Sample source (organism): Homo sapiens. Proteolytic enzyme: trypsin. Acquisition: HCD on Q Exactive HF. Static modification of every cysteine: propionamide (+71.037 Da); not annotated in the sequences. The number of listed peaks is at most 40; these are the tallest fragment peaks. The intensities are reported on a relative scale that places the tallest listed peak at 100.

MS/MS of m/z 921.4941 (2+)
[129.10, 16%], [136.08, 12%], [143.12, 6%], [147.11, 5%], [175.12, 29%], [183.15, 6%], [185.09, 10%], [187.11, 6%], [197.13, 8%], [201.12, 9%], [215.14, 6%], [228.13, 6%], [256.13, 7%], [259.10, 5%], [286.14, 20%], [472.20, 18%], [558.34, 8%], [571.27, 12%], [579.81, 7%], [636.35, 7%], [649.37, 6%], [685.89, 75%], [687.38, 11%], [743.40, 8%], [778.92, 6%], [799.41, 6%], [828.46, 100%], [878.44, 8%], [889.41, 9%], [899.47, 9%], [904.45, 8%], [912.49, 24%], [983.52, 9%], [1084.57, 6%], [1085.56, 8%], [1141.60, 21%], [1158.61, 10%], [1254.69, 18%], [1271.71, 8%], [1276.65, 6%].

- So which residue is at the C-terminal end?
  Arginine (R).

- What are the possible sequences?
  ADVADVLGTALEELNRR - 99%

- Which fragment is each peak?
  175.12	y_1+
228.13	internal LN
286.14	b_3+
472.20	b_5+
558.34	y_4+
571.27	b_6+
579.81	y_10++
636.35	y_11++
685.89	y_12++
687.38	y_5+
743.40	y_13++
778.92	y_14++
799.41	y_6-NH3+
828.46	y_15++
912.49	prec-H2O++
983.52	y_8-NH3+
1084.57	y_9-NH3+
1141.60	y_10-NH3+
1158.61	y_10+
1254.69	y_11-NH3+
1271.71	y_11+

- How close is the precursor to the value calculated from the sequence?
  A theoretical m/z of 921.4894 puts the error at +5.1 ppm.

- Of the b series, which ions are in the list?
  b3, b5 and b6.